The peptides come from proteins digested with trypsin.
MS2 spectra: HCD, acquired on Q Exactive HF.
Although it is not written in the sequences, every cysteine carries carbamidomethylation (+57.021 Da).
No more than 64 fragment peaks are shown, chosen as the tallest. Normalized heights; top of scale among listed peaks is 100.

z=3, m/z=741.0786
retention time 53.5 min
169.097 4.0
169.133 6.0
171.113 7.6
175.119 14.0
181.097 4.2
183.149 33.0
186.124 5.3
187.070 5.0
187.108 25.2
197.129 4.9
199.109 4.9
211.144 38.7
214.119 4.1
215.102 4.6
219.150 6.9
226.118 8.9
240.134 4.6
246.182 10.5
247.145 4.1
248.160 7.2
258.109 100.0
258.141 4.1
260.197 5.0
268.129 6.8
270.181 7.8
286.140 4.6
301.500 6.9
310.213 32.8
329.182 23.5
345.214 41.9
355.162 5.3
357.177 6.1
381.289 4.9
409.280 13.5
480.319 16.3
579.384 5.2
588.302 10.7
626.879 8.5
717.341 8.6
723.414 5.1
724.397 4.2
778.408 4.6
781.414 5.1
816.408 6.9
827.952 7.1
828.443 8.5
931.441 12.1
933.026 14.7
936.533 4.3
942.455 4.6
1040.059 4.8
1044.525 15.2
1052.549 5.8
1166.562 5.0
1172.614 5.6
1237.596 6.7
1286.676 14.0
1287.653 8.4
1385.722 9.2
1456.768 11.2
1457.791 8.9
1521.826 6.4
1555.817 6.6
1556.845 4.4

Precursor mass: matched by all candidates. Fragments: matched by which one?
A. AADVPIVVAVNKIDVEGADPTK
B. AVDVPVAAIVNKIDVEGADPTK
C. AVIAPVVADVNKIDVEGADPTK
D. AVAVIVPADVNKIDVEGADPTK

A
b and y ions with a match: 18 for A, 13 for B, 11 for C and 11 for D.

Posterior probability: 99%
Fragment assignments: 248.160: y2, 345.214: y3, 588.302: y6, 717.341: y7, 816.408: y8, 931.441: y9, 1044.525: y10, 1172.614: y11, 1286.676: y12, 1385.722: y13, 1456.768: y14, 1555.817: y15, 778.408: y15 2+, 827.952: y16 2+, 933.026: y18 2+, 1040.059: y20 2+, 258.109: b3, 357.177: b4, 286.140: y6-NH3 2+, 329.182: a4, 169.133: int VP-CO, 171.113: int VA, 181.097: int PT-H2O, 183.149: int PI-CO, 186.124: int VN-CO, 187.070: int AD, 187.108: int DV-CO, 197.129: int VP, 199.109: int PT, 211.144: int PI, 214.119: int VN, 215.102: int DV, 270.181: int VVA, 310.213: int VPI, 409.280: int VPIV, 480.319: int PIVVA, 579.384: int PIVVAV